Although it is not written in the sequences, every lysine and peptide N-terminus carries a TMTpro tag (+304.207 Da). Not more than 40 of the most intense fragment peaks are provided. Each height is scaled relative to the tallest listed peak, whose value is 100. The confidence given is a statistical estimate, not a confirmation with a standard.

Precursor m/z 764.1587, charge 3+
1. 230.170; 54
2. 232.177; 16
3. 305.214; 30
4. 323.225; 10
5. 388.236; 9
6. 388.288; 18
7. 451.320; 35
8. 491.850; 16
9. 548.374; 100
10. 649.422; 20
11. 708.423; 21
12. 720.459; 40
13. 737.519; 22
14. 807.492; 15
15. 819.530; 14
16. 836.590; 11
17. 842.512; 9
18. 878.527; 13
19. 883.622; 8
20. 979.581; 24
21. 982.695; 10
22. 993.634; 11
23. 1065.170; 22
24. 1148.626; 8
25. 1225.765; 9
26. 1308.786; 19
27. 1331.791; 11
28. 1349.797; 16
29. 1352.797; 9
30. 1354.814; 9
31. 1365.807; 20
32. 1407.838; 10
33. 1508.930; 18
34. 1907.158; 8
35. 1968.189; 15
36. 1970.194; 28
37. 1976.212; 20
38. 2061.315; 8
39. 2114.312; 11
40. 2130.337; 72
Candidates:
1. KVTQQDVKK - 0.99
Modifications: only the fixed ones
Formula: C78[13C]28H184N18[15N]8O27
Monoisotopic mass: 2289.4526 Da
Error: +0.7 ppm
Intensity explained: 21%
Bond coverage: 6 of 8
Protein: Radixin (Rdx, P26043)
Protein's organism: Mus musculus
Assignments: {"y1": 451.32, "y2": 883.62, "y3": 982.70, "y3 2+": 491.85, "y5": 1225.77, "b1": 737.52, "b2": 836.59, "b6": 1308.79, "b7": 1407.84, "tag ion": 305.21}

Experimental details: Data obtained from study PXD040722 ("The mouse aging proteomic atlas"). Material from Mus musculus was analysed. Recorded for this sample: strain: C57BL/6J; genotype: wild type; mixed in run: ages 6, 15, 24 and 30 months. The proteins had been digested by trypsin. The instrument used was Orbitrap Fusion Lumos.